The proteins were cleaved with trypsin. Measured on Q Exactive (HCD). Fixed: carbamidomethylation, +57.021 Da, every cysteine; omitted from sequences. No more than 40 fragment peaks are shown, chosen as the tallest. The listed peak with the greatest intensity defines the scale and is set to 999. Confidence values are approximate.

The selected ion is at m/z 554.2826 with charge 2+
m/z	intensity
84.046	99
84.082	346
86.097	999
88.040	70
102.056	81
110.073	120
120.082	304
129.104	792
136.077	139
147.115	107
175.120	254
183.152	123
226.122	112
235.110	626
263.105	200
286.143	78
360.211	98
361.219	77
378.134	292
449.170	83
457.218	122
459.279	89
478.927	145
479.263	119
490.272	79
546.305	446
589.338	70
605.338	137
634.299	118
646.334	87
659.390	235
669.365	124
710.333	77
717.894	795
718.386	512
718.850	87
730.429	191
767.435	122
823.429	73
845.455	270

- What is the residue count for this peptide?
  Length: 10 residues.

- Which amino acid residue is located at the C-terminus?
  That is arginine (R).

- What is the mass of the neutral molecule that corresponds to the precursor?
  Result 1106.551 Da; calc: (m/z − 1.00728) × 2.

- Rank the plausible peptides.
  DFDALSVGQR [secure]

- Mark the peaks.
  immonium Q-NH3	84.046
immonium L/I	86.097
a1	88.040
immonium F	120.082
y1	175.120
a2	235.110
b2	263.105
b3	378.134
b4	449.170
y5	546.305
y6	659.390
y7	730.429
y8	845.455

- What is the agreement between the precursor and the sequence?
  The error is +13.5 ppm, given a calculated m/z of 554.2751.

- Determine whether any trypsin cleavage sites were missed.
  Zero.

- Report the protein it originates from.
  Isoform LCRMP-4 of Dihydropyrimidinase-related protein 3 (DPYSL3, Q14195-2), residues 51 to 60.

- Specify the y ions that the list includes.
  y1, y5, y6, y7 and y8.